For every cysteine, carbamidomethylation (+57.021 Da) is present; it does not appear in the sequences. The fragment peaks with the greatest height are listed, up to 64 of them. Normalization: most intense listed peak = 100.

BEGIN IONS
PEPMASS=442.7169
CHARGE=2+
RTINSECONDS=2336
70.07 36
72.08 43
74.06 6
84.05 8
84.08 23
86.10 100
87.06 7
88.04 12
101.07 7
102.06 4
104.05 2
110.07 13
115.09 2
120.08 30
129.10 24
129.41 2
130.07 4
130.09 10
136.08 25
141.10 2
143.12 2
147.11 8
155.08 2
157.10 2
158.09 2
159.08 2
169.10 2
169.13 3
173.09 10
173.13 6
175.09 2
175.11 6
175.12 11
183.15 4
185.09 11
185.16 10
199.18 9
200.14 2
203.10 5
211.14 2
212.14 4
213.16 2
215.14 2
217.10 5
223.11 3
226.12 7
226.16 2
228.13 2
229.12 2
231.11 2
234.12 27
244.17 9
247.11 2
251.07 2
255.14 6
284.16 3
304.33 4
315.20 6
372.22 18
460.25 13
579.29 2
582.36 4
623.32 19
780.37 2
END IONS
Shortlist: {"NFYSTPR": 0.90}
Mods: none
Elemental formula: C40H57N11O12
Precursor error: +0.5 ppm
Share of listed intensity explained: 30%
Backbone bonds with an ion: 3 of 6
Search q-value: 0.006
Measured neutral mass: 883.419 Da
Residues whose order the peaks leave open: N1-F2, S4-P6
Labelled peaks:
- y1, 175.12
- y4, 460.25
- y5, 623.32
- y1-NH3, 158.09
- y2-NH3, 255.14
- a1, 87.06
- a2, 234.12
- imm(P), 70.07
- imm(T), 74.06
- imm(F), 120.08
- imm(Y), 136.08

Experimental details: The protease used was trypsin. Mass spectrometer: Q Exactive.